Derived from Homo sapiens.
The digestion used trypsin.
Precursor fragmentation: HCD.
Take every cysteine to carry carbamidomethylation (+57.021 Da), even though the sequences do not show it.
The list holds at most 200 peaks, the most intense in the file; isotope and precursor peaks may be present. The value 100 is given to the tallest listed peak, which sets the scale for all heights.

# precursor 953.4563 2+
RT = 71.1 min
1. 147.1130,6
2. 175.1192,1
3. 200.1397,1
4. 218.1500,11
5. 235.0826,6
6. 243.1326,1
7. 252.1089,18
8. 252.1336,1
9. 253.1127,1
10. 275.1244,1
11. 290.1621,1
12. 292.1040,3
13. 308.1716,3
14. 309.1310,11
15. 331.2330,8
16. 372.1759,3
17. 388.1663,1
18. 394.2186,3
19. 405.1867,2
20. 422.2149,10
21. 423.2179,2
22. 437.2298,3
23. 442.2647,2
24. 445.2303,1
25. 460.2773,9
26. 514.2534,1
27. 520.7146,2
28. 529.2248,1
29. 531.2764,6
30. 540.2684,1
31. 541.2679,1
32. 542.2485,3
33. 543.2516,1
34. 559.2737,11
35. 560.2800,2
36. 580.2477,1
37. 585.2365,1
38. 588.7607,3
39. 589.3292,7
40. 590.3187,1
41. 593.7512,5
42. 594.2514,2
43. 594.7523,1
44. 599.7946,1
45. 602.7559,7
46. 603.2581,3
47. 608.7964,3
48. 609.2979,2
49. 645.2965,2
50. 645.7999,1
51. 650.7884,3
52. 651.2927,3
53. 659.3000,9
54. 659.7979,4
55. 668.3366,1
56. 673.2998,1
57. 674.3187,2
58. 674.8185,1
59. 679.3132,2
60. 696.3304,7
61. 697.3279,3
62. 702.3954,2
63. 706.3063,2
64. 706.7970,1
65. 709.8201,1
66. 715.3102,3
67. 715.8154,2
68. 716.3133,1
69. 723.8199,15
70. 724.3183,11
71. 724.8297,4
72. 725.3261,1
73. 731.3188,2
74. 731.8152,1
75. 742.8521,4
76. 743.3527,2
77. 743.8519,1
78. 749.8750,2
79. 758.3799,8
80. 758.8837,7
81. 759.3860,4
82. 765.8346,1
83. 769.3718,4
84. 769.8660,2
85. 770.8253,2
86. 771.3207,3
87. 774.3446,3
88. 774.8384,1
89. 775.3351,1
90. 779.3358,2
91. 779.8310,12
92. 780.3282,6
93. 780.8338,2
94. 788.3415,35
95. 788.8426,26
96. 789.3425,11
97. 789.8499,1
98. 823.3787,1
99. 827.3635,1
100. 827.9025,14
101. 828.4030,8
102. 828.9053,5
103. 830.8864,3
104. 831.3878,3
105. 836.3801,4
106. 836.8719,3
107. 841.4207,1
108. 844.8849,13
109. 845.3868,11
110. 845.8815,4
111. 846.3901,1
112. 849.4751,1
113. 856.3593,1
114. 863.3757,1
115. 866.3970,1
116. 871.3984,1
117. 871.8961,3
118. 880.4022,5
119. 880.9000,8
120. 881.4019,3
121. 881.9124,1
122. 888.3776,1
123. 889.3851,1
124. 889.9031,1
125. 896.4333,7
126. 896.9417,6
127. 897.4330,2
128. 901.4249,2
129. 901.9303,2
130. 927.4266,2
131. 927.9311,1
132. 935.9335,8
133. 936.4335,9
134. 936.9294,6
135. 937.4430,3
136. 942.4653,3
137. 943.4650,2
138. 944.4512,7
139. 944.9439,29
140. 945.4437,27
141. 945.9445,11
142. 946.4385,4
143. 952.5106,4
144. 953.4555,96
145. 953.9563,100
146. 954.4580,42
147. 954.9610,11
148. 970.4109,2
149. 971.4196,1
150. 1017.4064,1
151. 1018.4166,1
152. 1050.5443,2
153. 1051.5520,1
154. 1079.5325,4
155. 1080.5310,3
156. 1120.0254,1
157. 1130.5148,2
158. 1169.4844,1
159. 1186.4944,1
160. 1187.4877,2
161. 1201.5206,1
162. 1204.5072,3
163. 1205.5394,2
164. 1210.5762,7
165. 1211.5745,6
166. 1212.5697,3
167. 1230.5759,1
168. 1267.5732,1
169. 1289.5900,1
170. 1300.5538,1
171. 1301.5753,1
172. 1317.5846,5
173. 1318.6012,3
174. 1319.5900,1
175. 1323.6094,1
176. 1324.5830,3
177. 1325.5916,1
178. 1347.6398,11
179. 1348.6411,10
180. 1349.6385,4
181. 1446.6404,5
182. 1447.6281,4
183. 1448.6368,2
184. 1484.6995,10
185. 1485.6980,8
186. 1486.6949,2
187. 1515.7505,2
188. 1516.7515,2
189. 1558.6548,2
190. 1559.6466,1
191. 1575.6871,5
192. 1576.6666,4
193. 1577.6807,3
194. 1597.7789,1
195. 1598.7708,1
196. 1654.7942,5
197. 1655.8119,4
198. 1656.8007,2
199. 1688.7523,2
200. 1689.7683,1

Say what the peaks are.
y1 +K 147.1130
y2 +A 218.1500
y3 +L 331.2330
y4 +E 460.2773
y6 +LE 702.3954
y7 +F 849.4751
y9 +NS 1050.5443
y10 +C 1210.5762
y11 +H 1347.6398
y11++ 674.3187
y12 +H 1484.6995
y12++ 742.8521
y13 +L 1597.7789
y14 +G 1654.7942
y14++ 827.9025
y15++ +H 896.4333
b2 +NH 252.1089
b3 +G 309.1310
b4 +L 422.2149
b5 +H 559.2737
b6 +H 696.3304
b7 +C 856.3593
b8 +N 970.4109
b9++ +S 529.2248
b10 +F 1204.5072
b10++ 602.7559
b11 +L 1317.5846
b11++ 659.3000
b12 +E 1446.6404
b12++ 723.8199
b13 +E 1575.6871
b13++ 788.3415
b14 +L 1688.7523
b14++ 844.8849
b15++ +A 880.4022
y2-H2O 200.1397
y4-H2O 442.2647
b2-NH3 235.0826
b3-NH3 292.1040
b4-NH3 405.1867
b5-NH3 542.2485
b6-NH3 679.3132
b9-NH3++ 520.7146
b10-H2O 1186.4944
b10-NH3 1187.4877
b10-H2O++ 593.7512
b11-NH3 1300.5538
b11-NH3++ 650.7884
b12-NH3++ 715.3102
b13-NH3 1558.6548
b13-H2O++ 779.3358
b13-NH3++ 779.8310
b14-NH3++ 836.3801
b15-H2O++ 871.3984
b15-NH3++ 871.8961
a4 394.2186
a5 531.2764
a6 668.3366
a11 1289.5900
prec-H2O++ 944.4512
prec-NH3++ 944.9439
prec++ 953.4555
int(LE) 243.1326
int(HH) 275.1244
int(HGL) 308.1716
int(LEE) 372.1759
int(HGLH) 445.2303
b2 M+1 253.1127
b4 M+1 423.2179
b5-NH3 M+1 543.2516
b5 M+1 560.2800
b10-H2O++ M+1 594.2514
b10-H2O++ M+2 594.7523
b10++ M+1 603.2581
b11-NH3++ M+1 651.2927
b11++ M+1 659.7979
y11++ M+1 674.8185
b6 M+1 697.3279
b12-NH3++ M+1 715.8154
b12-NH3++ M+2 716.3133
b12++ M+1 724.3183
y12++ M+1 743.3527
y12++ M+2 743.8519
b13-NH3++ M+1 780.3282
b13-NH3++ M+2 780.8338
b13++ M+1 788.8426
b13++ M+2 789.3425
b13++ M+3 789.8499
y14++ M+1 828.4030
y14++ M+2 828.9053
b14++ M+1 845.3868
b14++ M+2 845.8815
b14++ M+3 846.3901
b15++ M+1 880.9000
b15++ M+2 881.4019
y15++ M+1 896.9417
prec-NH3++ M+1 945.4437
prec-NH3++ M+2 945.9445
prec-NH3++ M+3 946.4385
prec++ M+1 953.9563
prec++ M+2 954.4580
prec++ M+3 954.9610
b8 M+1 971.4196
y9 M+1 1051.5520
y10 M+1 1211.5745
y10 M+2 1212.5697
y11 M+1 1348.6411
y11 M+2 1349.6385
y12 M+1 1485.6980
y12 M+2 1486.6949
b13-NH3 M+1 1559.6466
y13 M+1 1598.7708
b14 M+1 1689.7683

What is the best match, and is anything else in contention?
NHGLHHCNSFLEELAK
How sure: 99%
Other contenders: none

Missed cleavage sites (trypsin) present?
The peptide contains none.